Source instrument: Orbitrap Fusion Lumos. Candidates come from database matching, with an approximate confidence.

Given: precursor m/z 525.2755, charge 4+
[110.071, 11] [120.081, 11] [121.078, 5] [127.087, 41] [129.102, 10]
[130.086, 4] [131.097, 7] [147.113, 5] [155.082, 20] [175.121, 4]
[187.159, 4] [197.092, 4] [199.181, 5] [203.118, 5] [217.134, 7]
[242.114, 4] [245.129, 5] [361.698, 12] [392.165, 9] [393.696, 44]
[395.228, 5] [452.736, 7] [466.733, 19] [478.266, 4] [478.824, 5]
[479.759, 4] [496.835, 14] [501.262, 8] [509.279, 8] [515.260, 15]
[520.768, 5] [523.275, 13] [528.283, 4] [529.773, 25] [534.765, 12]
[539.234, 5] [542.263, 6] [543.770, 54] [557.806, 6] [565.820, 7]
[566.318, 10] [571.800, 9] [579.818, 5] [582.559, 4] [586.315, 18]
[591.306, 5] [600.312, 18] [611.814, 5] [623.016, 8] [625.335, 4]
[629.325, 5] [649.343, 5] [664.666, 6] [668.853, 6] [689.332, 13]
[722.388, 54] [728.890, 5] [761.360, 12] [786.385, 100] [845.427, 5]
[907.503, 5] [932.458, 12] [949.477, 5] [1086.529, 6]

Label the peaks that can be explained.
110.07: Imm-H, 120.08: Imm-F, 127.09: a2, 129.10: y1-18, 130.09: y1-17, 147.11: y1, 155.08: b2, 217.13: int(PF-28), 242.11: b3, 245.13: int(PF), 361.70: y6-64^2, 392.17: int(PFM[+15.9949]), 393.70: y6^2, 395.23: y3, 478.27: y4-64, 509.28: parent-64^4, 520.77: parent-18^4, 534.77: b11-18^2, 539.23: int(PFM[+15.9949]F), 542.26: y4, 543.77: b11^2, 591.31: b12-18^2, 600.31: b12^2, 625.34: y5-64, 689.33: y5, 722.39: y6-64, 728.89: y12^2, 761.36: b8-18, 786.39: y6, 949.48: b10, 1086.53: b11

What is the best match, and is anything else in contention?
  GPSSEALHLGHLIPFM[+15.9949]FTK, probability 99%

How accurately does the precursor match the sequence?
From the calculated m/z, 525.2752, an error of +0.6 ppm follows.

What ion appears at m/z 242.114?
Peak at m/z 242.114, assigned b3: the first 3 residues (GPS), charge 1+.

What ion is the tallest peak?
The signal at m/z 786.385 is annotated y6: the last 6 residues (PFMFTK), charge 1+.